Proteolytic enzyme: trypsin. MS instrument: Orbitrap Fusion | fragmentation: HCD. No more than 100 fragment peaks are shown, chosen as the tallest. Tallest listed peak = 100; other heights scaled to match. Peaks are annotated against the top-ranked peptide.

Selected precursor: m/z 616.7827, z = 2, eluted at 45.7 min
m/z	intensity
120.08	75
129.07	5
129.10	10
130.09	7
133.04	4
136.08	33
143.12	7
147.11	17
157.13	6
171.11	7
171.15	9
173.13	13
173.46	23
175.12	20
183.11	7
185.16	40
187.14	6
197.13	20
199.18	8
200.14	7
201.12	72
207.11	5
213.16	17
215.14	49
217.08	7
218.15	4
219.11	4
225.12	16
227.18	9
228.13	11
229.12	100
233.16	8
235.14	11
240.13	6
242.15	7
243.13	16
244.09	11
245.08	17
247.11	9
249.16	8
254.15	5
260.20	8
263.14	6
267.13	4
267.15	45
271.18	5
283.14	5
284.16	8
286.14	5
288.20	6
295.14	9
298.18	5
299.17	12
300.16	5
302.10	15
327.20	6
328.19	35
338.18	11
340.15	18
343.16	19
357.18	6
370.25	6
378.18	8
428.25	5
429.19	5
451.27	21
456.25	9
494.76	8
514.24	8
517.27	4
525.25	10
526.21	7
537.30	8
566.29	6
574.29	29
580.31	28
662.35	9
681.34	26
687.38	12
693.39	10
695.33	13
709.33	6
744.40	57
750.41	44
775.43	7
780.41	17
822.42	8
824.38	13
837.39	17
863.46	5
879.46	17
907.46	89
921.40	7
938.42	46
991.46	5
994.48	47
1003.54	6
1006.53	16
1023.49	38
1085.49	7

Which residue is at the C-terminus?
Arginine, i.e. R.

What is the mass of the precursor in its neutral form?
From (m/z − 1.00728) × 2 we get 1231.551 Da.

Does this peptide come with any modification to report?
No, nothing to report.

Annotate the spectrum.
{"175.12": "y1", "288.20": "y2", "451.27": "y3", "566.29": "y4", "695.33": "y5", "824.38": "y6", "938.42": "y7", "1085.49": "y8", "295.14": "b2", "271.18": "y2-NH3", "921.40": "y7-NH3", "267.15": "a2", "120.08": "imm F", "136.08": "imm Y"}

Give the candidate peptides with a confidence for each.
FFNEEDYIR (99%)

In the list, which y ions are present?
y1, y2, y3, y4, y5, y6, y7 and y8.